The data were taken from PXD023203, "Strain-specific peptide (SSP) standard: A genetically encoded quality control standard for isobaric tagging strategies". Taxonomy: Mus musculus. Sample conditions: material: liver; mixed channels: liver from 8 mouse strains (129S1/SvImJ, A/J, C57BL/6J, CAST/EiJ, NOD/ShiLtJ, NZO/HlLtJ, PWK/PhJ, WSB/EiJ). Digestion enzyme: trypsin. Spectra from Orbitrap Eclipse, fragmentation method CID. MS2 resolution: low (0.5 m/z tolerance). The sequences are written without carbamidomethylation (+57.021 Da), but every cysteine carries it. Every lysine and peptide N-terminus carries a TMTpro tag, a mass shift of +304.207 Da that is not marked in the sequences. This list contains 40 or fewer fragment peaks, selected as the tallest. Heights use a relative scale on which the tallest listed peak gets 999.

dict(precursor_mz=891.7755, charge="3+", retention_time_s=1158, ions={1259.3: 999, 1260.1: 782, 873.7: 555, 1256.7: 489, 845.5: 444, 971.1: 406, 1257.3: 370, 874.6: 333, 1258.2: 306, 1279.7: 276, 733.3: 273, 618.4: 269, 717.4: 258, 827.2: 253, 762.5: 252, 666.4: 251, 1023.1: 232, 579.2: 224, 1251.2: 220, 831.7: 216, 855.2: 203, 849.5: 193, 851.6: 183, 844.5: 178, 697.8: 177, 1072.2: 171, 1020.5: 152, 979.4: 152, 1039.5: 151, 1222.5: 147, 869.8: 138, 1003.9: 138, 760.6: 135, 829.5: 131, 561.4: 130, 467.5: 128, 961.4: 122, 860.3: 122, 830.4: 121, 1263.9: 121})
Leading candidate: PESN[Deamidated]SAEGSDRSEEQVSGAK (favoured)
Measured neutral mass: 2672.305 Da
Interpreted peaks: y3-H2O+ 561.4; y3+ 579.2; b3+ 618.4; y4+ 666.4; y10++ 697.8; b4+ 733.3; y16++ 971.1; b7+ 1020.5; y18++ 1072.2; b10+ 1279.7